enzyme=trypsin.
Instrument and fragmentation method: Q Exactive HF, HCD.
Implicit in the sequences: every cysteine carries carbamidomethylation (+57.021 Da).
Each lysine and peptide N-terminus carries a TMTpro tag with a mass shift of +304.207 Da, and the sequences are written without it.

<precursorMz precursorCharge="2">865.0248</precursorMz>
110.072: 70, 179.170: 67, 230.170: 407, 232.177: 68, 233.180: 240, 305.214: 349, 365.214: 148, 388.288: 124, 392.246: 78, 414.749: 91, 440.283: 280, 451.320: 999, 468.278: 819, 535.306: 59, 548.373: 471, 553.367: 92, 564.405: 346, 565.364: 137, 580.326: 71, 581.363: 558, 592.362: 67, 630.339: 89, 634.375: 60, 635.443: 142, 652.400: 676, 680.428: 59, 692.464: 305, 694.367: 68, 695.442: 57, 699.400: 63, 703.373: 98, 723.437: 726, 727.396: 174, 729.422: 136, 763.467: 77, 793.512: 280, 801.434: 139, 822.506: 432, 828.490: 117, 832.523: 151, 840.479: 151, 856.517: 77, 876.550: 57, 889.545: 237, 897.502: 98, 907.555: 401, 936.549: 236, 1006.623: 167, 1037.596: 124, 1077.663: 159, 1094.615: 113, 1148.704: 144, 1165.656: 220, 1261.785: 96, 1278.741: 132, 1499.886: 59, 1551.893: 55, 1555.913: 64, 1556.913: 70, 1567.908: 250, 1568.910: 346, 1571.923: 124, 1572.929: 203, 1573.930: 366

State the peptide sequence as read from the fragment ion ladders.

The neutral mass calculated from the precursor m/z 865.0248 and charge 2+ is 1728.035 Da.

y ladder, read from the C-terminal end, beginning with water plus a proton (19.018):
y1 451.320: +432.302 = K(+304.21)
y2 564.405: +113.085 = L/I
y3 635.443: +71.038 = A
y4 692.464: +57.021 = G
y5 793.512: +101.048 = T
y6 907.555: +114.043 = N
y7 1006.623: +99.068 = V
y8 1077.663: +71.040 = A
y9 1148.704: +71.041 = A
y10 1261.785: +113.081 = L/I
Last y -> MH+ (whole peptide): 467.26 = Y with the terminal +304.21

Reading the b ions from the N-terminus, with a proton (1.007) as the start:
b1 468.278: +467.271 = Y with the terminal +304.21
b2 581.363: +113.085 = L/I
b3 652.400: +71.037 = A
b4 723.437: +71.037 = A
b5 822.506: +99.069 = V
b6 936.549: +114.043 = N
b7 1037.596: +101.047 = T
b8 1094.615: +57.019 = G
b9 1165.656: +71.041 = A
b10 1278.741: +113.085 = L/I
The gap from the last b ion to the whole peptide (MH+, less water) is 432.29, which corresponds to K(+304.21)

The spectrum is assigned to YLAAVNTGAIK, calculated mass 1728.043 Da. Telling L from I takes more than these masses.

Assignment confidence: 90%
Assigned peaks:
  305.214 whole tag
  440.283 a1+
  451.320 y1+
  468.278 b1+
  553.367 a2+
  564.405 y2+
  581.363 b2+
  635.443 y3+
  652.400 b3+
  692.464 y4+
  695.442 a4+
  723.437 b4+
  793.512 y5+
  822.506 b5+
  856.517 prec-NH3++
  889.545 y6-H2O+
  907.555 y6+
  936.549 b6+
  1006.623 y7+
  1037.596 b7+
  1077.663 y8+
  1094.615 b8+
  1148.704 y9+
  1165.656 b9+
  1261.785 y10+
  1278.741 b10+